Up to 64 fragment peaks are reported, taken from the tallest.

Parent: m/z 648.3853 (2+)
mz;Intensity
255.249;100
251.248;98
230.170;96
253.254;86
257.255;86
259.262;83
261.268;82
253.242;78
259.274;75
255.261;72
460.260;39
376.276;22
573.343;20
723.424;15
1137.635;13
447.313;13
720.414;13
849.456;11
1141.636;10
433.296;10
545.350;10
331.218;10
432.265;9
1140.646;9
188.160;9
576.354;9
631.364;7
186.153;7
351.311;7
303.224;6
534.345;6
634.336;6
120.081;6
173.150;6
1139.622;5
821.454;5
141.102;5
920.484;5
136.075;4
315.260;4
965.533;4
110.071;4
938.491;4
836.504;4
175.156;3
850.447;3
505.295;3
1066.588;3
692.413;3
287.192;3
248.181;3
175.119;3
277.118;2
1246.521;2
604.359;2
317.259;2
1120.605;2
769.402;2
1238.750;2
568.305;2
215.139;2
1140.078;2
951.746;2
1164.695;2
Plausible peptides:
1. (+229.16)-TEIFEAK(+229.16): 0.99
Modified residues: a TMT 6/10/11-plex tag on the N-terminus and a TMT 6/10/11-plex tag on K7 | Calculated monoisotopic mass: 1294.7538 Da | Bond coverage: 6 of 6 | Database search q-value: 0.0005
Fragment annotation:
120.081	imm. F
230.170	tag ion
303.224	a1
331.218	b1
376.276	y1
432.265	a2
447.313	y2
460.260	b2
545.350	a3
573.343	b3
576.354	y3
692.413	a4
720.414	b4
723.424	y4
836.504	y5
849.456	b5
920.484	b6

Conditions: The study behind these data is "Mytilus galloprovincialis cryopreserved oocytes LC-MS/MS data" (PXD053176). The sample is from Mytilus galloprovincialis. Sample details: material: oocytes; multiplexed conditions: seawater control, DMSO 1.5 M, ethylene glycol 1.5 M, each cryoprotectant with flash freezing or monitored slow freezing; fraction: 4. The peptides come from proteins digested with trypsin. MS/MS acquired on LTQ Orbitrap Elite.